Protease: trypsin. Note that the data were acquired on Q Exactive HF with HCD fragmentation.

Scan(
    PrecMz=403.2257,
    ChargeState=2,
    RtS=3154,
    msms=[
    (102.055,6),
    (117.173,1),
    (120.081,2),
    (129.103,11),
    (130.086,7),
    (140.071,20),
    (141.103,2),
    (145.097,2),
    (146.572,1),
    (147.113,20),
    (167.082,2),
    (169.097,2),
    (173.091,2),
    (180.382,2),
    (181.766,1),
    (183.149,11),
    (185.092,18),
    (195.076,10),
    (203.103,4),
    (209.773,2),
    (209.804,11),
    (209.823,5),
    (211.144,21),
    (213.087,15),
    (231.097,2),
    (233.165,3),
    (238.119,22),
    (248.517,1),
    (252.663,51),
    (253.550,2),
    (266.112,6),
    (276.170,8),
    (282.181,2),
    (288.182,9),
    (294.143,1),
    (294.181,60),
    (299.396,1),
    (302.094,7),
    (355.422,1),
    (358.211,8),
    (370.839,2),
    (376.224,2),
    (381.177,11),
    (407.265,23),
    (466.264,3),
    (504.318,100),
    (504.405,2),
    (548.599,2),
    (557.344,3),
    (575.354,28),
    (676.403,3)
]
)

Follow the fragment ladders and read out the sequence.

Neutral precursor mass: 804.437 Da, from m/z 403.2257 at charge 2+.

y series | from C-terminus | start H2O + H+ (19.018):
y1 147.113: +128.095 = K
y2 294.181: +147.068 = F
y3 407.265: +113.084 = L/I
y4 504.318: +97.053 = P
y5 575.354: +71.036 = A
y6 676.403: +101.049 = T
Going from the last y ion to the whole peptide (MH+): 129.04 = E

Peptide matched to the spectrum: ETAPLFK, computed mass 804.438 Da. The mass differences alone cannot distinguish L from I.

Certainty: 99%
Peak annotations: [(147.11, "y1"), (294.18, "y2"), (407.27, "y3"), (504.32, "y4"), (252.66, "y4 2+"), (575.35, "y5"), (288.18, "y5 2+"), (676.40, "y6"), (231.10, "b2"), (129.10, "y1-H2O"), (130.09, "y1-NH3"), (276.17, "y2-H2O"), (213.09, "b2-H2O"), (381.18, "b4-H2O"), (102.06, "a1"), (203.10, "a2"), (141.10, "internal AP-CO"), (145.10, "internal TA-CO"), (169.10, "internal AP"), (173.09, "internal TA"), (183.15, "internal PL-CO"), (211.14, "internal PL"), (282.18, "internal APL"), (358.21, "internal PLF"), (120.08, "F immonium")]